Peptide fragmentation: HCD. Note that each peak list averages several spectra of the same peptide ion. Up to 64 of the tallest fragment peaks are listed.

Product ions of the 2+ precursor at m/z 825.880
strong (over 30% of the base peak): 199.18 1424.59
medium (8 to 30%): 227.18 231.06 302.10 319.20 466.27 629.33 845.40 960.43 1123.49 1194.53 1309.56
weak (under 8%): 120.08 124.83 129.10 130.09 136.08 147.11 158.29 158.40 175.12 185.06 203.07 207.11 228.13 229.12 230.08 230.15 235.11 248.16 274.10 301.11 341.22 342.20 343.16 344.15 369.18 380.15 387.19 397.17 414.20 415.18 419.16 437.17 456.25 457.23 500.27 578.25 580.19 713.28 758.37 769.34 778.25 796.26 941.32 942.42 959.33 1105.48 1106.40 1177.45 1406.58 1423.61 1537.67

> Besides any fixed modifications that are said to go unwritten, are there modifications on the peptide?
Yes, record deamidation on N3.

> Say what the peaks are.
ion	m/z
y1 +K	147.11
y2 +T	248.16
y3 +A	319.20
y4 +F	466.27
y5 +Y	629.33
y6 +E	758.37
y7 +S	845.40
y8 +D	960.43
y9 +Y	1123.49
y10 +A	1194.53
y11 +D	1309.56
y12 +N[+0.9840]	1424.59
y13 +I	1537.67
y13++	769.34
b2 +LI	227.18
b3 +N[+0.9840]	342.20
b4 +D	457.23
y1-H2O	129.10
y1-NH3	130.09
y2-H2O	230.15
y7-H2O++	414.20
y8-H2O	942.42
y9-H2O	1105.48
y12-H2O	1406.58
a2	199.18
internal DS-H2O	185.06
internal DS	203.07
internal AY-CO	207.11
internal IN[+0.9840]	229.12
internal N[+0.9840]D	231.06
internal AY	235.11
internal N[+0.9840]DA	302.10
internal IN[+0.9840]D	344.15
internal SEY	380.15
internal IN[+0.9840]DA	415.18
internal AYDS	437.17
imm F	120.08
imm Y	136.08

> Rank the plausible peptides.
LIN[+0.9840]DAYDSEYFATK (99%)